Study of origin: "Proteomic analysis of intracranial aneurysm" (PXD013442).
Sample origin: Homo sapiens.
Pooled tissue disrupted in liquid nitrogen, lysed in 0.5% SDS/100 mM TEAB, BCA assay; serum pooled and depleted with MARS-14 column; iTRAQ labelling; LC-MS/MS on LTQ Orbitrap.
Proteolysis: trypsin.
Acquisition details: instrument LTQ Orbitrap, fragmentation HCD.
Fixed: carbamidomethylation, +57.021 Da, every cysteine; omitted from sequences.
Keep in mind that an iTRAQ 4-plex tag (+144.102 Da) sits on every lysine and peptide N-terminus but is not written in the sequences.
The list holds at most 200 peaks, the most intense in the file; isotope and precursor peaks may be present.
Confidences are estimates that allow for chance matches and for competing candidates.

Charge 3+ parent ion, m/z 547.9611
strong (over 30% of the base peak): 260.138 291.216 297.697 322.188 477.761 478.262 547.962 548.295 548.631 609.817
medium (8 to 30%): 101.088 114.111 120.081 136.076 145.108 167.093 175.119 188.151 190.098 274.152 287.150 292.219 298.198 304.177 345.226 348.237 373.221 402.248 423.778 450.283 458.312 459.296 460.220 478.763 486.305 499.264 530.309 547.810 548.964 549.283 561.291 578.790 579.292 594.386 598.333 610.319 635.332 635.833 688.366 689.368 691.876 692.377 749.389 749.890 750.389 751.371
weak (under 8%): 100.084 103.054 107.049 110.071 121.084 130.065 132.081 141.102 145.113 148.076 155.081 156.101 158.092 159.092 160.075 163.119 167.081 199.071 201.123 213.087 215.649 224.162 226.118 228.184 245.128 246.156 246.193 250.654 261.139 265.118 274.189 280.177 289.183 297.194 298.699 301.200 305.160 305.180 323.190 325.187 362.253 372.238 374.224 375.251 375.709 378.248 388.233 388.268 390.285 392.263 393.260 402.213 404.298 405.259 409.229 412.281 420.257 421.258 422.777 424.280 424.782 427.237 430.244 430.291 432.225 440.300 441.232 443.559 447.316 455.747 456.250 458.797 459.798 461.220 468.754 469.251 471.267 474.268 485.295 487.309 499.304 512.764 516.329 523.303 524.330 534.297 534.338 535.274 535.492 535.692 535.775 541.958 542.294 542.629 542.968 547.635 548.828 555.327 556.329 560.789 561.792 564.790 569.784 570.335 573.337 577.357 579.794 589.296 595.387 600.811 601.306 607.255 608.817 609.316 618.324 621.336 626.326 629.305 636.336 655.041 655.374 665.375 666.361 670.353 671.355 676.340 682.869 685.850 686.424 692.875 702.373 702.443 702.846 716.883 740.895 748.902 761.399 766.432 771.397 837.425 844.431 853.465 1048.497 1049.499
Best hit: DIISDTSGDFRK
Estimated confidence: 99%
PTMs: only the fixed ones | Error: +0.1 ppm | Explained intensity: 56% | Precursor neutral mass: 1640.861 Da
Identified fragments: {"114.111": "reporter ion", "120.081": "imm. F", "121.084": "imm. F isotope", "145.108": "intact tag", "201.123": "int(IS)", "215.649": "y2-NH3++", "224.162": "y2++", "260.138": "b1", "261.139": "b1 isotope", "274.189": "y1-NH3", "289.183": "y3-NH3++", "291.216": "y1", "292.219": "y1 isotope", "297.697": "y3++", "298.198": "y3++ isotope", "298.699": "y3++ 2nd isotope", "304.177": "int(FR)", "305.180": "int(FR) isotope", "345.226": "a2", "373.221": "b2", "374.224": "b2 isotope", "427.237": "y6++", "430.291": "y2-NH3", "447.316": "y2", "458.312": "a3", "468.754": "y7-H2O++", "469.251": "y7-NH3++", "477.761": "y7++", "478.262": "y7++ isotope", "478.763": "y7++ 2nd isotope", "486.305": "b3", "487.309": "b3 isotope", "535.274": "y8++", "535.775": "y8++ isotope", "541.958": "prec-H2O+++", "542.294": "prec-H2O+++ isotope", "547.962": "prec+++", "548.295": "prec+++ isotope", "548.631": "prec+++ 2nd isotope", "548.964": "prec+++ 3rd isotope", "555.327": "b4-H2O", "556.329": "b4-H2O isotope", "569.784": "y9-H2O++", "573.337": "b4", "577.357": "y3-NH3", "578.790": "y9++", "579.292": "y9++ isotope", "579.794": "y9++ 2nd isotope", "594.386": "y3", "595.387": "y3 isotope", "626.326": "y10-H2O++", "635.332": "y10++", "635.833": "y10++ isotope", "636.336": "y10++ 2nd isotope", "670.353": "b5-H2O", "671.355": "b5-H2O isotope", "676.340": "b11++", "682.869": "y11-H2O++", "688.366": "b5", "689.368": "b5 isotope", "691.876": "y11++", "692.377": "y11++ isotope", "692.875": "y11++ 2nd isotope", "766.432": "y5", "771.397": "b6-H2O", "853.465": "y6", "1048.497": "b9", "1049.499": "b9 isotope"}